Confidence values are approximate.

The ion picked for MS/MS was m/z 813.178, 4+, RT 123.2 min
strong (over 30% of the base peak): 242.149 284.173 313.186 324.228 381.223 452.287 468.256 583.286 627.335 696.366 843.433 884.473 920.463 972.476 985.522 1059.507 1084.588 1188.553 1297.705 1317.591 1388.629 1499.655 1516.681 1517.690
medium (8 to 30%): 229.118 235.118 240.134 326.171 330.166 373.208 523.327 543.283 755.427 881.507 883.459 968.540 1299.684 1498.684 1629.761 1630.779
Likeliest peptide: VNVTEKPLSTLDLPLLQAEESEFIDSPHK
Confidence in the match: 99%
Mods: none | Matched intensity: 82% | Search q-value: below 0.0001 | Protein: Small ribosomal subunit protein cS22 (LOC100783567, A0A0R4J5H0) | Protein positions: 143-171 | Species: Glycine max | Residues whose order the peaks leave open: V1-V3, T4-L8, T10-D12, P14-L15, H28-K29
What each peak is: 229.118 [LD internal] | 235.118 [PH internal] | 242.149 [LQ internal] | 284.173 [y2] | 313.186 [b3] | 324.228 [LPL internal] | 326.171 [DLP internal] | 330.166 [VTE internal] | 381.223 [y3] | 452.287 [PLLQ internal] | 468.256 [y4] | 523.327 [PLLQA internal] | 583.286 [y5] | 627.335 [PLSTLD internal] | 696.366 [y6] | 843.433 [y7] | 881.507 [b8] | 920.463 [y16^2] | 968.540 [b9] | 972.476 [y8] | 1059.507 [y9] | 1188.553 [y10] | 1297.705 [b12] | 1317.591 [y11] | 1388.629 [y12] | 1498.684 [y13-18] | 1499.655 [y13-17] | 1516.681 [y13] | 1517.690 [y13 13C] | 1629.761 [y14]

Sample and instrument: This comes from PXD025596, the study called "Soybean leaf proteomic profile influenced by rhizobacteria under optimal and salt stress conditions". The sample under study is from Glycine max. Soybean seeds were inoculated with the rhizobacteria Rhizobium sp. SL42, Hydrogenophaga sp. SL48, or both, with or without Bradyrhizobium japonicum, and grown under optimal or 150 mM NaCl conditions. Leaf proteomes were compared between inoculated and control plants to study growth promotion and salt stress responses. Peptides were generated by digestion with trypsin. Instrument for these spectra: Q Exactive HF.